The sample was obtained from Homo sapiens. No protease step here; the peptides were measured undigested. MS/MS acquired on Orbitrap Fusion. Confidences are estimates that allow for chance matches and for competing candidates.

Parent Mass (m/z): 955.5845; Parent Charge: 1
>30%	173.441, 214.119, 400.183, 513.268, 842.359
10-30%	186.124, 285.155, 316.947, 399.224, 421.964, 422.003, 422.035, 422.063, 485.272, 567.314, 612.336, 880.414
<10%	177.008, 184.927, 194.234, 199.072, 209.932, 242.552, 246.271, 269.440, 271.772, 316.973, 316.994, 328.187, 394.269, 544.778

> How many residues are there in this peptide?
Residue count: 9.

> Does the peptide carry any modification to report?
The answer is no.

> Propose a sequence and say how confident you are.
NVADLVVIL
Conf.: secure, 99%

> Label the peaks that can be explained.
214.119 b2 | 285.155 b3 | 400.183 b4 | 513.268 b5 | 612.336 b6 | 186.124 a2 | 485.272 a5 | 328.187 internal DLV | 399.224 internal VADL

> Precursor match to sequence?
We calculate m/z 955.5823, so the error is +2.3 ppm.

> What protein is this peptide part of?
Interleukin enhancer-binding factor 2 (ILF2, Q12905), residues 118 to 126.

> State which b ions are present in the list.
b2, b3, b4, b5 and b6.